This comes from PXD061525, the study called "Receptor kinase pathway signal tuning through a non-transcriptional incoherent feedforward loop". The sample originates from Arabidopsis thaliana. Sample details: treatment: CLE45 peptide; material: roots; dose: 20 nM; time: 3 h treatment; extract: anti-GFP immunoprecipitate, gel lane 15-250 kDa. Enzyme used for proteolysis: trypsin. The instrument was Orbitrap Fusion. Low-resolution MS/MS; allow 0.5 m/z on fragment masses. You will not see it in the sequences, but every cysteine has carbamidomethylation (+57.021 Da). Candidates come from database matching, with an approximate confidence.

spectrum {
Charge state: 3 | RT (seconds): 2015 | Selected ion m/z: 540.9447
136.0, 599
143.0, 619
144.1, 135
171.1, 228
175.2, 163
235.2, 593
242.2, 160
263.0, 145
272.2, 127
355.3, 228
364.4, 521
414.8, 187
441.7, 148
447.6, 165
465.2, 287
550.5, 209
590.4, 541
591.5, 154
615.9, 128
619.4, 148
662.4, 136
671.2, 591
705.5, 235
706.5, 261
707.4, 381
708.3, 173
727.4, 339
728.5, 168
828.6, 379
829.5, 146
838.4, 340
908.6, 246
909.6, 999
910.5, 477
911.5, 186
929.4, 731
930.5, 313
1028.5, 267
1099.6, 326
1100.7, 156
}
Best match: YVQMAVTTHSTNLR
Assignment confidence: high
Could also be: none close
Mods: none | Formula: C69H113N21O22S | Monoisotopic mass: 1619.8090 Da | Intensity explained: 53% | Bond coverage: 9 of 13 | Order taken from the database: Y1-V2, S10-L13
Peak labels: [(136.0, "immonium Y"), (175.2, "y(1)"), (235.2, "a(2)"), (263.0, "b(2)"), (364.4, "y(6)^2"), (414.8, "y(7)^2"), (447.6, "b(8)^2 or y(12)-H2O^3"), (465.2, "y(8)^2"), (550.5, "y(10)^2"), (590.4, "y(5)"), (591.5, "y(5) isotope"), (615.9, "y(11)^2"), (727.4, "y(6)"), (728.5, "y(6) isotope"), (828.6, "y(7)"), (829.5, "y(7) isotope"), (929.4, "y(8)"), (930.5, "y(8) isotope"), (1028.5, "y(9)"), (1099.6, "y(10)"), (1100.7, "y(10) isotope")]